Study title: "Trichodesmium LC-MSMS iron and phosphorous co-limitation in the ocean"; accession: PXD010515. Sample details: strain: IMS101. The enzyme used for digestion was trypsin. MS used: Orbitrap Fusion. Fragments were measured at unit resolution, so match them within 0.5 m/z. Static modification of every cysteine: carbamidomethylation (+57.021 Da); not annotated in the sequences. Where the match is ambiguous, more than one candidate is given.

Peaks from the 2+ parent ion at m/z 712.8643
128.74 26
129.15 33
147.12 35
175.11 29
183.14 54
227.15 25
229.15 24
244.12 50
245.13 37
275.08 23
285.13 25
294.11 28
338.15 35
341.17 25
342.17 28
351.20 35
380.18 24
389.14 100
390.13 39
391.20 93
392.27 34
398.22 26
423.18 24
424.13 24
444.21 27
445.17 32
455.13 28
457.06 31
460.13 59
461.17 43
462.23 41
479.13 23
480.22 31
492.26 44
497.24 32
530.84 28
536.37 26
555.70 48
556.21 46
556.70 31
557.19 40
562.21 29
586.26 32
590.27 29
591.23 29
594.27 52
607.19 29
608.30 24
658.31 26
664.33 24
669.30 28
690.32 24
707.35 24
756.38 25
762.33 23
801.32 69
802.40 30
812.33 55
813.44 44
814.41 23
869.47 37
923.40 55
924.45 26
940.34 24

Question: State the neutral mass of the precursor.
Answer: The neutral mass is 1423.714 Da, from (m/z − 1.00728) × 2.

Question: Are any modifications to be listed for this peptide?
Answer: Yes, the peptide carries cyclisation to pyroglutamate on the N-terminus.

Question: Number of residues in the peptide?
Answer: 12 residues.

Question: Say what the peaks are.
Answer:
129.15 y1-H2O
147.12 y1
275.08 b2
294.11 y2
389.14 b3
391.20 y3
392.27 y3 isotope
460.13 b4
590.27 b5-NH3
607.19 b5
690.32 y6

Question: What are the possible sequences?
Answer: [Gln->pyro-Glu]-QYNAFQSVIPFK
Match probability: 99%

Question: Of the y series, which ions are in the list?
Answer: y1, y2, y3 and y6.